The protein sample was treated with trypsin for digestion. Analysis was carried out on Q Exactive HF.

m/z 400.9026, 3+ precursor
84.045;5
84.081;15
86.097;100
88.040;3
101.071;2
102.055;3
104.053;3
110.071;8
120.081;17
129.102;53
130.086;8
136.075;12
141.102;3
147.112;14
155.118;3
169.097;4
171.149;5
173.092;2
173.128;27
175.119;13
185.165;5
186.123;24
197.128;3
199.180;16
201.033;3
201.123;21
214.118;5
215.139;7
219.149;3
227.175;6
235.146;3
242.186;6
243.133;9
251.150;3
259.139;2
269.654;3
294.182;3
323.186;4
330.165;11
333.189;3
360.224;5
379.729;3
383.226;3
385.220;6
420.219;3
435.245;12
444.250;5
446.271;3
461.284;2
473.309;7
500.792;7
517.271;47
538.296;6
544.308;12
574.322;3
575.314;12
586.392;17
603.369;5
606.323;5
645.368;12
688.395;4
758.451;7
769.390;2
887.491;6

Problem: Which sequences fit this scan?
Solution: LSIEIKPSTGR (prob. 99%)

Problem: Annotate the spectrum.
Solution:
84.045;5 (imm E-H2O)
84.081;15 (imm K-NH3)
86.097;100 (imm L/I)
88.040;3 (n/a)
101.071;2 (n/a)
102.055;3 (imm E)
104.053;3 (n/a)
110.071;8 (n/a)
120.081;17 (n/a)
129.102;53 (n/a)
130.086;8 (n/a)
136.075;12 (n/a)
141.102;3 (n/a)
147.112;14 (n/a)
155.118;3 (n/a)
169.097;4 (n/a)
171.149;5 (n/a)
173.092;2 (n/a)
173.128;27 (a2+)
175.119;13 (y1+)
185.165;5 (n/a)
186.123;24 (n/a)
197.128;3 (n/a)
199.180;16 (n/a)
201.033;3 (n/a)
201.123;21 (b2+)
214.118;5 (n/a)
215.139;7 (internal IE-CO)
219.149;3 (n/a)
227.175;6 (n/a)
235.146;3 (n/a)
242.186;6 (internal IK)
243.133;9 (internal IE)
251.150;3 (n/a)
259.139;2 (y5++)
269.654;3 (n/a)
294.182;3 (n/a)
323.186;4 (y6++)
330.165;11 (internal SIE)
333.189;3 (y3+)
360.224;5 (n/a)
379.729;3 (y7++)
383.226;3 (n/a)
385.220;6 (n/a)
420.219;3 (y4+)
435.245;12 (y8-H2O++)
444.250;5 (y8++)
446.271;3 (n/a)
461.284;2 (n/a)
473.309;7 (n/a)
500.792;7 (y9++)
517.271;47 (y5+)
538.296;6 (n/a)
544.308;12 (y10++)
574.322;3 (n/a)
575.314;12 (n/a)
586.392;17 (n/a)
603.369;5 (n/a)
606.323;5 (n/a)
645.368;12 (y6+)
688.395;4 (n/a)
758.451;7 (y7+)
769.390;2 (n/a)
887.491;6 (y8+)

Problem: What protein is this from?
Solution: Mucin-5AC (A0A7M7G106), residues 691 to 701 (shared; other genes: 1).

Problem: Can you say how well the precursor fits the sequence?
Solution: Calc. m/z 400.9031, error -1.2 ppm.